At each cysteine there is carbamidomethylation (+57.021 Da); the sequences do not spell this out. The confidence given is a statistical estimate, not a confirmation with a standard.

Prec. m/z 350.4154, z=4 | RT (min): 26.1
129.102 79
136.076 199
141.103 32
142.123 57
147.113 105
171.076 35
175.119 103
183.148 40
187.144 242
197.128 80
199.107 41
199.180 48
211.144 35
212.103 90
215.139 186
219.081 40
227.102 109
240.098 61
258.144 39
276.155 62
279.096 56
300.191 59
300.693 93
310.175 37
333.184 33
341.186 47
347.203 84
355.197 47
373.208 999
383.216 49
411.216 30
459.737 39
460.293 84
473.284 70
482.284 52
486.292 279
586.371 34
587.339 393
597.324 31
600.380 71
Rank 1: YDMAPAMHVAHR
Posterior probability: 90%
Error: -0.5 ppm | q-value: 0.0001 | Measured neutral mass: 1397.632 Da | Residues whose order the peaks leave open: Y1-D2, M3-A4, A6-M7, A10-H11
Annotated peaks: y1 at 175.119 | y3 at 383.216 | y4 at 482.284 | y5++ at 310.175 | y7++ at 411.216 | y8++ at 459.737 | b2 at 279.096 | Y immonium at 136.076

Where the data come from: Experimental condition: organism: Metallosphaera javensis; material: whole cells; treatment: none (host monoculture). Proteins were digested with trypsin. Mass spectrometer Orbitrap Exploris 480, fragmentation HCD.